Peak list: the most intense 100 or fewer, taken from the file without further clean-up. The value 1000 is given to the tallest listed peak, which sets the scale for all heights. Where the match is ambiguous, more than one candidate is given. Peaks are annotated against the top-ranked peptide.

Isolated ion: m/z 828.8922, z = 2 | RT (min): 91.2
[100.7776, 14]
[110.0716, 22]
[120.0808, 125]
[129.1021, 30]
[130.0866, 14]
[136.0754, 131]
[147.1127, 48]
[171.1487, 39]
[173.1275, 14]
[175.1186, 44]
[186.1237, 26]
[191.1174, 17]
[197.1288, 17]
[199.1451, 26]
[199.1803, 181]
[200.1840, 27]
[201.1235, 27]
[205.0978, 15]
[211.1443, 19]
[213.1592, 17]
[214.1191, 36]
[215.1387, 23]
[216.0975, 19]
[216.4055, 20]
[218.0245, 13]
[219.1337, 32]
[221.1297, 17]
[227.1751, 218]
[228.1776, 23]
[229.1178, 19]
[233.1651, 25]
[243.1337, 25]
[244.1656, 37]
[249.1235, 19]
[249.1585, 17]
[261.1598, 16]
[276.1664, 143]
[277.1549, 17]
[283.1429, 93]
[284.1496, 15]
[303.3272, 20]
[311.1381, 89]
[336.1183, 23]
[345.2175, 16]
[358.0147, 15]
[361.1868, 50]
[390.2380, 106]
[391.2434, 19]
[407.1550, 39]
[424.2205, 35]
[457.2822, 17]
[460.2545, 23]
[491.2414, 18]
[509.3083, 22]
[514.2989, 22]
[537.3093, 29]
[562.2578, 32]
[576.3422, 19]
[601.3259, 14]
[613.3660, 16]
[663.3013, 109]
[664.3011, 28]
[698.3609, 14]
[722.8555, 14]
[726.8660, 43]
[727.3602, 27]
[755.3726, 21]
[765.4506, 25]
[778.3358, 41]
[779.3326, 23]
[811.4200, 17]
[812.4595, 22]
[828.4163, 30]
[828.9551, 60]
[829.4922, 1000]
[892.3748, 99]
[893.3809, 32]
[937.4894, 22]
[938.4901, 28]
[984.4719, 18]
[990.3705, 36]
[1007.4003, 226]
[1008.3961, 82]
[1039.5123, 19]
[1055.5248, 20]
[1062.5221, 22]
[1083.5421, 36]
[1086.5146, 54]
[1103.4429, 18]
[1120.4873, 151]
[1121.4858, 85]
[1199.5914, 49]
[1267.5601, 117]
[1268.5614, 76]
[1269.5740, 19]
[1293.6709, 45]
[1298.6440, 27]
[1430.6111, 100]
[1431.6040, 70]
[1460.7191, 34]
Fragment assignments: 175.1186 y1 +R | 276.1664 y2 +T | 562.2578 y5 +GND | 663.3013 y6 +T | 778.3358 y7 +D | 892.3748 y8 +N | 1007.4003 y9 +D | 1120.4873 y10 +I | 1267.5601 y11 +F | 1430.6111 y12 +Y | 227.1751 b2 +II | 390.2380 b3 +Y | 537.3093 b4 +F | 990.3705 y9-17 | 199.1803 a2 | 509.3083 a4 | 201.1235 internal-ID-28 | 229.1178 internal-ID | 233.1651 internal-FI-28 | 249.1585 internal-IY-28 | 261.1598 internal-FI | 277.1549 internal-IY | 283.1429 internal-YF-28 | 311.1381 internal-YF | 424.2205 internal-IYF | 120.0808 imm F | 136.0754 imm Y | 200.1840 a2 13C | 228.1776 b2 13C | 391.2434 b3 13C | 664.3011 y6 13C | 779.3326 y7 13C | 893.3809 y8 13C | 1008.3961 y9 13C | 1121.4858 y10 13C | 1268.5614 y11 13C | 1269.5740 y11 13C2 | 1431.6040 y12 13C
Putative IDs:
  IIYFIDNDTGNDTR | 0.99
Calculated mass: 1655.7791 Da; Matched intensity: 52%; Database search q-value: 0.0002; Neutral mass: 1655.770 Da; Stretches of unproven order: G10-D12

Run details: Proteins were proteolysed with trypsin. Fragmentation was carried out by HCD.